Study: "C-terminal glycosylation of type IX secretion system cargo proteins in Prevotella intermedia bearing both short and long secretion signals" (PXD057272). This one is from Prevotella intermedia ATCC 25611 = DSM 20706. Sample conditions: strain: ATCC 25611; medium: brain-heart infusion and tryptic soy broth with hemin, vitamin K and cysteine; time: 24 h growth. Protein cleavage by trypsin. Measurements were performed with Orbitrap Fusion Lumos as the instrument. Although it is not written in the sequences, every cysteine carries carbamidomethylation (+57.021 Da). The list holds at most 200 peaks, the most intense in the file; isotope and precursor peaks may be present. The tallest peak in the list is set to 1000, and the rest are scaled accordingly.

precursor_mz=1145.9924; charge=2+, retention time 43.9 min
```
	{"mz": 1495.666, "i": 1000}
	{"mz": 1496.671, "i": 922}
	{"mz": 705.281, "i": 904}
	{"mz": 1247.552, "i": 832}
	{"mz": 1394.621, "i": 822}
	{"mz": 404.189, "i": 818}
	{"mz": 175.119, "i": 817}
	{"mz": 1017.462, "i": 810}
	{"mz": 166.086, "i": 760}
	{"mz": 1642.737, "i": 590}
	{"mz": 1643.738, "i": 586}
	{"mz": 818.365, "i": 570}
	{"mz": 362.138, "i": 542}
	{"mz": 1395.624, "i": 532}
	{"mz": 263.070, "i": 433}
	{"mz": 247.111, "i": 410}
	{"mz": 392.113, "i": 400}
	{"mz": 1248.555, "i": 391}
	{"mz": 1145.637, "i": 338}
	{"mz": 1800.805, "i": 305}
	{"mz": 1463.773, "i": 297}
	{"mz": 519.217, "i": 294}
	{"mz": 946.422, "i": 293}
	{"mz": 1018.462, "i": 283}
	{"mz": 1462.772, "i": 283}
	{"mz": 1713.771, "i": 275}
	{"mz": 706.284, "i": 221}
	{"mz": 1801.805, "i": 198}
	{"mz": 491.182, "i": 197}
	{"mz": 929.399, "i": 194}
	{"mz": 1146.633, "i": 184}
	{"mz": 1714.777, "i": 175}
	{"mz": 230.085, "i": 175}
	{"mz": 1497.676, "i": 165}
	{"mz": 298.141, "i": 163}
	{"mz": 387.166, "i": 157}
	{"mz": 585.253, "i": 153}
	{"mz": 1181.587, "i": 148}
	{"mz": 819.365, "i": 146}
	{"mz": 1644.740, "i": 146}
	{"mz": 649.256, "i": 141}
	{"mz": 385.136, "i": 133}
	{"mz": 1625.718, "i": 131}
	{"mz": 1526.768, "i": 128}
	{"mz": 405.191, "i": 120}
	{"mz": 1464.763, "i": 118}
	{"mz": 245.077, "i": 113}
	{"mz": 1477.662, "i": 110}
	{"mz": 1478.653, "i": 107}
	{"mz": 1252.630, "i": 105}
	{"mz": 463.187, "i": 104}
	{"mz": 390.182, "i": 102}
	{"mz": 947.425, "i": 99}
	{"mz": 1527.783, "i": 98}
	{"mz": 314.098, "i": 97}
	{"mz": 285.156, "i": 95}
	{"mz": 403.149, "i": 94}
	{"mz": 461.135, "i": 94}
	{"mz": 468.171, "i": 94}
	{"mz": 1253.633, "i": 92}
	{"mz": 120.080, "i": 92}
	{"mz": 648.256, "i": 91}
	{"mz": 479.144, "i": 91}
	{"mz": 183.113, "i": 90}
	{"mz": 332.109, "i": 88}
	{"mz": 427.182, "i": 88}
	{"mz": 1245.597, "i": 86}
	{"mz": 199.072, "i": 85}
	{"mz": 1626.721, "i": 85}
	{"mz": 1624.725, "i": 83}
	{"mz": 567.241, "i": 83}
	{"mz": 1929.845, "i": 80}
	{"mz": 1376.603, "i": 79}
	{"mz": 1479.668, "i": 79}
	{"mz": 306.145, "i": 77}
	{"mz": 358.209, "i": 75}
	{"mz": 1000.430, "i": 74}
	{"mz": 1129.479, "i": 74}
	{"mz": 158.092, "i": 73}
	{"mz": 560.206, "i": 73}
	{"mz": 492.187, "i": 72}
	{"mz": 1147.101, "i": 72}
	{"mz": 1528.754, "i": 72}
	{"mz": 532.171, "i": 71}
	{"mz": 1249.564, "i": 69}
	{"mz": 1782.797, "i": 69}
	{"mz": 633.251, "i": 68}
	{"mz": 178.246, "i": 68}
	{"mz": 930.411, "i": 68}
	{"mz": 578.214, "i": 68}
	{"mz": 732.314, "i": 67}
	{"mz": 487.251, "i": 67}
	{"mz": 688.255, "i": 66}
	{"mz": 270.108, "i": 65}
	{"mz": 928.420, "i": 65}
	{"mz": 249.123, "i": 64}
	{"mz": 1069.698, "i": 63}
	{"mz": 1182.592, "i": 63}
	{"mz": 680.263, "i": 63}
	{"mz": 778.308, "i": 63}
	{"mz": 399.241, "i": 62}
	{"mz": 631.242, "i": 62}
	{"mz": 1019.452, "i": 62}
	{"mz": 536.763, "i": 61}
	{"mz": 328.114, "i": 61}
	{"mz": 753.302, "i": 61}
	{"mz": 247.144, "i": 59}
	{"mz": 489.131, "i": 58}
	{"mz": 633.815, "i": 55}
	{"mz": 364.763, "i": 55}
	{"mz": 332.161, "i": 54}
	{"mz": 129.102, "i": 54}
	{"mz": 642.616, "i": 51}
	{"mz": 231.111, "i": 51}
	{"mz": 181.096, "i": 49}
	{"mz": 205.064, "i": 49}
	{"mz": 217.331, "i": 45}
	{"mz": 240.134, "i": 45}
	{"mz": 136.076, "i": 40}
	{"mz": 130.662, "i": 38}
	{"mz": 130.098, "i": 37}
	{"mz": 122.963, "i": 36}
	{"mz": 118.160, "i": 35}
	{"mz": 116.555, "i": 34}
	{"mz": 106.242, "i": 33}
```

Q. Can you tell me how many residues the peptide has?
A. Its length is 20 residues.

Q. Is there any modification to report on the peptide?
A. Yes. To report: oxidation on M2.

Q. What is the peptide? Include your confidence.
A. VM(ox)DESAFTFTEAQLGEDNDR
Probability: 0.99

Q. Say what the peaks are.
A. 120.080: imm(F) | 158.092: y1-NH3 | 175.119: y1 | 183.113: b2-CH4SO | 231.111: int FT-H2O | 245.077: int DE | 247.111: b2 | 249.123: int FT | 263.070: int M(ox)D | 298.141: b3-CH4SO | 306.145: int SAF | 314.098: int DES-H2O | 332.109: int DES | 362.138: b3 | 387.166: y3-NH3 | 392.113: int M(ox)DE | 403.149: int DESA | 404.189: y3 | 405.191: y3 iso1 | 427.182: b4-CH4SO | 463.187: a4 | 479.144: int M(ox)DES | 491.182: b4 | 492.187: b4 iso1 | 519.217: y4 | 560.206: b5-H2O | 578.214: b5 | 585.253: b6-CH4SO | 631.242: b6-H2O | 648.256: y5 | 649.256: b6 | 688.255: y6-NH3 | 705.281: y6 | 706.284: y6 iso1 | 778.308: b7-H2O | 818.365: y7 | 819.365: y7 iso1 | 928.420: y8-H2O | 929.399: y8-NH3 | 946.422: y8 | 947.425: y8 iso1 | 1000.430: y9-NH3 | 1017.462: y9 | 1018.462: y9 iso1 | 1129.479: y10-NH3 | 1247.552: y11 | 1248.555: y11 iso1 | 1249.564: y11 iso2 | 1376.603: y12-H2O | 1394.621: y12 | 1395.624: y12 iso1 | 1477.662: y13-H2O | 1478.653: y13-H2O iso1 | 1479.668: y13-H2O iso2 | 1495.666: y13 | 1496.671: y13 iso1 | 1497.676: y13 iso2 | 1624.725: y14-H2O | 1625.718: b15-H2O | 1626.721: b15-H2O iso1 | 1642.737: y14 | 1643.738: y14 iso1 | 1644.740: y14 iso2 | 1713.771: y15 | 1714.777: y15 iso1 | 1782.797: y16-H2O | 1800.805: y16 | 1801.805: y16 iso1 | 1929.845: y17